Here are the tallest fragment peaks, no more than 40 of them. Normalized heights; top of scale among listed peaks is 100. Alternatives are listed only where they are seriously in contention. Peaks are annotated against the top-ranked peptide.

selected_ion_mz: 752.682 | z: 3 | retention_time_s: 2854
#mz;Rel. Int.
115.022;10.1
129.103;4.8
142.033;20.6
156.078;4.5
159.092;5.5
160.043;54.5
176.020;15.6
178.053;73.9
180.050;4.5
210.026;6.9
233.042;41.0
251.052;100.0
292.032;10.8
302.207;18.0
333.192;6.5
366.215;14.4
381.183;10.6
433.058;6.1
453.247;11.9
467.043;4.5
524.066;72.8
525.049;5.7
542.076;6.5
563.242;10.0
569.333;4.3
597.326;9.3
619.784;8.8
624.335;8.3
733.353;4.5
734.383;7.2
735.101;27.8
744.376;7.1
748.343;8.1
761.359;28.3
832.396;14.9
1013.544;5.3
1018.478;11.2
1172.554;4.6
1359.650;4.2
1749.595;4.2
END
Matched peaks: 761.359: y7 | 381.183: y7^2 | 832.396: y8 +A | 1018.478: y9 +W | 563.242: b11^2 | 619.784: b12^2 +L | 748.343: b14^2 +WA | 159.092: immonium W
Possible peptides:
1) NKESHSGGPC[Carbamidomethyl]ALWAPGPDGYR	0.60
Neutral mass: 2255.024 Da

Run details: The material is from Homo sapiens. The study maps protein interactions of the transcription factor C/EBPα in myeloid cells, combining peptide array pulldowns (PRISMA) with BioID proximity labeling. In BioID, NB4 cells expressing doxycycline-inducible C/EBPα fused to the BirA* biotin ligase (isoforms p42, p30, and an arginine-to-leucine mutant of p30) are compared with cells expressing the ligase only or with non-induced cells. Recorded for this sample: strain: NB4; material: cells; extract: neutravidin pulldown of biotinylated proteins; method: BioID, label-free DDA, Q Exactive HF-X. The peptides come from proteins digested with trypsin. The peptide ions were fragmented by HCD.